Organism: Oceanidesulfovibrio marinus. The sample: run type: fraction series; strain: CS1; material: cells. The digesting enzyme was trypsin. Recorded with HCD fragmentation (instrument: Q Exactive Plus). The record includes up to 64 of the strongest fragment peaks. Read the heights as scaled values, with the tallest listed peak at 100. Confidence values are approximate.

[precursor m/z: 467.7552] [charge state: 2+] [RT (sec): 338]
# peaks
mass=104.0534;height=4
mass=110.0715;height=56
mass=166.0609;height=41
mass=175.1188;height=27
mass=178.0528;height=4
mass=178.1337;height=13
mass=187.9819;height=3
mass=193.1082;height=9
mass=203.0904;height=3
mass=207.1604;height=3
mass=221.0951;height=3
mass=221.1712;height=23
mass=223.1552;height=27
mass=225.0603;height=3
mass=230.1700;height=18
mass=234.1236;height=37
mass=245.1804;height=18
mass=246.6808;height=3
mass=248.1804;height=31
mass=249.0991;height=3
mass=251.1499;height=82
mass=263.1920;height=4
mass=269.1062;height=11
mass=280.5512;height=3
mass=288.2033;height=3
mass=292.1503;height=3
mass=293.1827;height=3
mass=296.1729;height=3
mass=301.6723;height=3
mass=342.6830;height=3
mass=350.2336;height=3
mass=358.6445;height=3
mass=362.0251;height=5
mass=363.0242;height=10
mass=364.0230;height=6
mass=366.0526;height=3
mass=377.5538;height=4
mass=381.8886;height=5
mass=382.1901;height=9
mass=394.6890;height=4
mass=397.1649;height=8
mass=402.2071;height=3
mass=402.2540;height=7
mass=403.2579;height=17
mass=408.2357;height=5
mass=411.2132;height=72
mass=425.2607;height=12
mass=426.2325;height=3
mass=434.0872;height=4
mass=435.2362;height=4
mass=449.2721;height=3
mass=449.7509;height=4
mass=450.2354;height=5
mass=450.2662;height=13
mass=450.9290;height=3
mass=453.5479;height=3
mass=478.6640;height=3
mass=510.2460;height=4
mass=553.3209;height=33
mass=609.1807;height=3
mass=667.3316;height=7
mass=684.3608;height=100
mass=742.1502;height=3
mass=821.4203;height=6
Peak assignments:
* 104.0534 = imm(M)
* 110.0715 = imm(H)
* 175.1188 = y1
* 223.1552 = a2
* 251.1499 = b2
* 269.1062 = int. HM
* 288.2033 = y2
* 342.6830 = y5++
* 382.1901 = b3
* 397.1649 = int. HMQ
* 408.2357 = y3-NH3
* 411.2132 = y6++
* 425.2607 = y3
* 510.2460 = b4
* 553.3209 = y4
* 667.3316 = y5-NH3
* 684.3608 = y5
* 821.4203 = y6
Likeliest peptide: LHMQHIR, almost certain
Elemental formula: C40H67N15O9S; Calculated mass: 933.4967 Da; Precursor mass error: -0.9 ppm; Bond coverage: 6 of 6; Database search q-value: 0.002; Source protein: Adenylyl-sulfate reductase subunit alpha (DQK91_00230, A0A6P1ZPA3); Location: 606-612